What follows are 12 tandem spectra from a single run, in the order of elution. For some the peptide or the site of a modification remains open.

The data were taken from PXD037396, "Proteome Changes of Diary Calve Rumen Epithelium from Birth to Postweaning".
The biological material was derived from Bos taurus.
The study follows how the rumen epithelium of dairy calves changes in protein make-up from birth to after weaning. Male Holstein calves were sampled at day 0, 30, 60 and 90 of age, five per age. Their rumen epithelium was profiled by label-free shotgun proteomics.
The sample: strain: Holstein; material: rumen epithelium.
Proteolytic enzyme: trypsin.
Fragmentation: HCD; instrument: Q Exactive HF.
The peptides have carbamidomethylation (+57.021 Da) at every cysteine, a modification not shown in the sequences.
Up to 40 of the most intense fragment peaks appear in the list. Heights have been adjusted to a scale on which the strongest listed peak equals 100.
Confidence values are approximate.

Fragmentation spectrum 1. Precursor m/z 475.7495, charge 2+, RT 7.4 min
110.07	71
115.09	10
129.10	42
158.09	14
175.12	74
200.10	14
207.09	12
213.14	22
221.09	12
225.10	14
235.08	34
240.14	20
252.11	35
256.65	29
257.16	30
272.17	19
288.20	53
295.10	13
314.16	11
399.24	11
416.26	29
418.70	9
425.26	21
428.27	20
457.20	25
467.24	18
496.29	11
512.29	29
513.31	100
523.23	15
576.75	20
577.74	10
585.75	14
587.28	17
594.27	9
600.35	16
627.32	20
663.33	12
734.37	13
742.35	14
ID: unidentified
Observed mass: 949.484 Da

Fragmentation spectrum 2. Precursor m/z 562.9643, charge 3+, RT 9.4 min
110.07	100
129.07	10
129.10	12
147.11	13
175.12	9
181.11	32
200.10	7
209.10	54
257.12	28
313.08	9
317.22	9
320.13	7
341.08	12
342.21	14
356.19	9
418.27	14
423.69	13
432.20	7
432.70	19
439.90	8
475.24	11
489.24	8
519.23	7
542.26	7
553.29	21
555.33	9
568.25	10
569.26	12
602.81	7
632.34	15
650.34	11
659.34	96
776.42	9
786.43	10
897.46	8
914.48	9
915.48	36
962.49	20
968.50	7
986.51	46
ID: no reliable match
Observed mass: 1685.871 Da

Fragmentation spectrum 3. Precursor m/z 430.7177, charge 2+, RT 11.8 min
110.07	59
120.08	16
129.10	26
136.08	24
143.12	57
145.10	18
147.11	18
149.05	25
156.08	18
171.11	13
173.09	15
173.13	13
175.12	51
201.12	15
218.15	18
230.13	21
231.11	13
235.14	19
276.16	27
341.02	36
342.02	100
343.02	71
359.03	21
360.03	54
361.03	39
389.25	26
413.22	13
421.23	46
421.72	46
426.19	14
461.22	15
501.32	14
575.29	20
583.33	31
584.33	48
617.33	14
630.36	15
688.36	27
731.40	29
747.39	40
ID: unassigned
Observed mass: 859.421 Da

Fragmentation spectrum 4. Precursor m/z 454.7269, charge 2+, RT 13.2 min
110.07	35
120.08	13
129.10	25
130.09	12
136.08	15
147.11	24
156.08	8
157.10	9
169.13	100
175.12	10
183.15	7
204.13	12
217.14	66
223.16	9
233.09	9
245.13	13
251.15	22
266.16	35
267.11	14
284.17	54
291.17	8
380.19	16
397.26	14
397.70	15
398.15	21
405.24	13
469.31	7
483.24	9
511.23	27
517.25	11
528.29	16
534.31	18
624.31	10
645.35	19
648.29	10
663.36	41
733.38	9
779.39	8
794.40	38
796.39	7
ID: HELMHNK [0.85]
Mass error: +6.4 ppm
Source protein: PHD finger protein 3 (PHF3, A0AAA9T2E9)
Observed mass: 907.439 Da
Stretches of unproven order: H1-E2
Peak labels:
imm H	110.07
y1-H2O	129.10
y1-NH3	130.09
y1	147.11
b2	267.11
b3	380.19
a4	483.24
b4	511.23
b5	648.29

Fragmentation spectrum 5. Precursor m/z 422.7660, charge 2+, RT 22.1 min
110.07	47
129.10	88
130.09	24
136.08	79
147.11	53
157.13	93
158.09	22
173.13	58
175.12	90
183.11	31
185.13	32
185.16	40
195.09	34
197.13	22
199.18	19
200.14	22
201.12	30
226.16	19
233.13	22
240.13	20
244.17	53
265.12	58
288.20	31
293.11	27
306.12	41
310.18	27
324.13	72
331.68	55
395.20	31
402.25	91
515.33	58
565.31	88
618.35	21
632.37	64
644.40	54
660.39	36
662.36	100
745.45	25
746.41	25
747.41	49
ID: VTTALLAR [0.50]
Observed mass: 843.517 Da
Peak labels:
y1-NH3	158.09
a2	173.13
y1	175.12
b2-H2O	183.11
b2	201.12
y6	644.40
y7	745.45

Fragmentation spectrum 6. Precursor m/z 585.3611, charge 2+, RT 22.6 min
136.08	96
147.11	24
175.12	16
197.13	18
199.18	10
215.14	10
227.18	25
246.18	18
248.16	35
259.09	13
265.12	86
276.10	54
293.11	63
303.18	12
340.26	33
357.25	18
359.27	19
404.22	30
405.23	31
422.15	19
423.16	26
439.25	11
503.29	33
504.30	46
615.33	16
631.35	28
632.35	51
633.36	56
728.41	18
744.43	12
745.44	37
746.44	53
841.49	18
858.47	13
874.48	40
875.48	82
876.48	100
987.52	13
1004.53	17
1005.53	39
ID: unknown
Observed mass: 1168.708 Da

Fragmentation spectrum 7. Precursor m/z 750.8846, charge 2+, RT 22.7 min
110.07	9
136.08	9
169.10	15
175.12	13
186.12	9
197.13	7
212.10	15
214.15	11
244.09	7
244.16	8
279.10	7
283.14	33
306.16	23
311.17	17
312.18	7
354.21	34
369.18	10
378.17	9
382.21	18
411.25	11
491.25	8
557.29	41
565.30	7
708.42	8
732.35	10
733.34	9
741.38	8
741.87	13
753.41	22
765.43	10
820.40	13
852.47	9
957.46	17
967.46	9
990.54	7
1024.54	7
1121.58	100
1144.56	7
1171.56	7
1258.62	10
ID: QISTLHAQVTDMR with an M+1 precursor [0.85]
Observed mass: 1499.755 Da (M+1 peak)
Stretches of unproven order: Q1-I2, S3-L5, A7-D11
Peak labels:
imm H	110.07
y1	175.12
a2	214.15
y2	306.16
b3-H2O	311.17
precursor-H2O^2	741.38
precursor-NH3^2	741.87
y7	820.40
y8	957.46
y11	1258.62

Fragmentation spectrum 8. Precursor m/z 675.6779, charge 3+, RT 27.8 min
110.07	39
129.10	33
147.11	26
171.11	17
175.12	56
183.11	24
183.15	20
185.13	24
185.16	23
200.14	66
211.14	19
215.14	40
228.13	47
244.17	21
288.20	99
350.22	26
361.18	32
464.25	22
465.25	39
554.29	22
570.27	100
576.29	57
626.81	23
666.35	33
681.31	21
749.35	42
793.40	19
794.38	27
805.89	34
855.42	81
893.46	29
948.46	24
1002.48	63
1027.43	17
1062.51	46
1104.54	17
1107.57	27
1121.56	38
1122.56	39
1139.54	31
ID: unknown
Observed mass: 2024.012 Da

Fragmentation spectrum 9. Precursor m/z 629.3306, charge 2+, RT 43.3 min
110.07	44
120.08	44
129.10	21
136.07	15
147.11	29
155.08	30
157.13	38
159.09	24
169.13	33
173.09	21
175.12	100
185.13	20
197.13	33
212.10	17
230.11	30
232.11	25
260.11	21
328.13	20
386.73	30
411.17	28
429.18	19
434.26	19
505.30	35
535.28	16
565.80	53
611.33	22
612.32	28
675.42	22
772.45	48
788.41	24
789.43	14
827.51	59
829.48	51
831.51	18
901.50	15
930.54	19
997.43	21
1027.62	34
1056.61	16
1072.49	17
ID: unassigned
Observed mass: 1256.647 Da

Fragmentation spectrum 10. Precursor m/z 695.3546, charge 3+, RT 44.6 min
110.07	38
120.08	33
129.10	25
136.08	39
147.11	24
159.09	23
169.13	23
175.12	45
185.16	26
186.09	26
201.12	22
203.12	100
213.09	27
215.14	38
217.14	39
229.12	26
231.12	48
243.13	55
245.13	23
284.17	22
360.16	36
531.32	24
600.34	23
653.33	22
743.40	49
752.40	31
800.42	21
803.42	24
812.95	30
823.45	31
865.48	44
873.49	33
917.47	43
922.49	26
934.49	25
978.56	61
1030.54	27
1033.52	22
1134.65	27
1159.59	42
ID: no peptide assigned
Observed mass: 2083.042 Da

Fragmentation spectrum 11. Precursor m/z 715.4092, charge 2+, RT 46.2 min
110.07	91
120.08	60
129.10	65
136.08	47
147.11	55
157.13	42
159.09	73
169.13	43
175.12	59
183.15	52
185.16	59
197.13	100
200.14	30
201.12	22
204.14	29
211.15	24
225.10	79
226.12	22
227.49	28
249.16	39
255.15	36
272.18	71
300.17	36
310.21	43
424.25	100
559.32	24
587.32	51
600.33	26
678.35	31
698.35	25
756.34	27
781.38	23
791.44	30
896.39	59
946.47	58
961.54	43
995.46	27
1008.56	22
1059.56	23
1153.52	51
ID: LVQQGLLTADMLK [0.80] or TIRAPAM[Oxidation]RTLQR [0.05]
More than one peptide fits the precursor and some of the fragments.
Observed mass: 1428.804 Da
Peak labels, taking the likeliest candidate:
y1-H2O	129.10
y1	147.11
a2	185.16
y11-H2O^2	600.33
y6	678.35
y7	791.44
y9	961.54

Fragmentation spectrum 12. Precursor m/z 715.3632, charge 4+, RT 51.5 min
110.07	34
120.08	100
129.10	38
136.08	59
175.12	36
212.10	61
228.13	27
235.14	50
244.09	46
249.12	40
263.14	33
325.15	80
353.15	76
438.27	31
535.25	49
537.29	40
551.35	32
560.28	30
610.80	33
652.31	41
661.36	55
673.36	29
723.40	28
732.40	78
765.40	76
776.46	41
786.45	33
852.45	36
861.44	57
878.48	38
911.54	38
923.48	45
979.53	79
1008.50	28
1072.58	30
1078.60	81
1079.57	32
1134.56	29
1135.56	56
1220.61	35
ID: EFGGGHIKDELFGTVKDDLSFAGYQK [0.50]
Observed mass: 2857.424 Da
Peak labels:
imm H	110.07
imm F	120.08
y1-H2O	129.10
imm Y	136.08
a2	249.12
y24^3	861.44